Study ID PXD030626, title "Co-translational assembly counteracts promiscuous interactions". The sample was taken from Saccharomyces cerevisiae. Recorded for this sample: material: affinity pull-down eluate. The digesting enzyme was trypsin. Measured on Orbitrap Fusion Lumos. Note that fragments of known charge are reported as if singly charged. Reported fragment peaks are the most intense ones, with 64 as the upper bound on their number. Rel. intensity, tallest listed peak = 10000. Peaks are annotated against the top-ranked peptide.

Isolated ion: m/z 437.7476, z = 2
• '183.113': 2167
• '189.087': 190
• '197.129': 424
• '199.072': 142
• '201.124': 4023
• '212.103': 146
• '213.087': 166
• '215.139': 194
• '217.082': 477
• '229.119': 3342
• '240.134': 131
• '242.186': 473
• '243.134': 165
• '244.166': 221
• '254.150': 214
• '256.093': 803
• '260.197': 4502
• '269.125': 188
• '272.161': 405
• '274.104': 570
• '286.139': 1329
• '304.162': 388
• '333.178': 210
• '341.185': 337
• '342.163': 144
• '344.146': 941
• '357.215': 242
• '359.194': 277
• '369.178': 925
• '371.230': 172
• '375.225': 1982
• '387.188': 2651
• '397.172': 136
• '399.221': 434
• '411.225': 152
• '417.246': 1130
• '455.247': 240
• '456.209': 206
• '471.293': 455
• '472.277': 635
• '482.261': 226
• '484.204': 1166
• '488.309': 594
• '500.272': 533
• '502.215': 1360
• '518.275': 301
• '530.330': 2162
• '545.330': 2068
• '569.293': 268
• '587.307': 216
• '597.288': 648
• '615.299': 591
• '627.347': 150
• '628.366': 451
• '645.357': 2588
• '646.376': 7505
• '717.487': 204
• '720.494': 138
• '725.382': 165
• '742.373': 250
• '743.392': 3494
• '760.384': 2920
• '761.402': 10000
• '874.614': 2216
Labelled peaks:
y2 +LK	260.197
y3 +D	375.225
y4 +L	488.309
y5 +G	545.330
y6 +T	646.376
y7 +D	761.402
b2 +ID	229.119
b4 +TG	387.188
b5 +L	500.272
b6 +D	615.299
y2-H2O	242.186
y3-H2O	357.215
y6-H2O	628.366
y7-H2O	743.392
b4-H2O	369.178
b5-H2O	482.261
b6-H2O	597.288
a2	201.124
a4	359.194
a5	472.277
a6	587.307
internal DT-CO	189.087
internal DT-H2O	199.072
internal DT	217.082
internal TGL-H2O	254.150
internal DTG-H2O	256.093
internal TGL	272.161
internal DTG	274.104
internal GLD	286.139
internal GLDL	399.221
Peptide call: IDTGLDLK - near certain, 99%
Theoretical neutral mass: 873.4807 Da | Share of listed intensity explained: 69% | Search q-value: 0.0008 | Source protein: Monoglyceride lipase (YJU3, P28321) | Species: Saccharomyces cerevisiae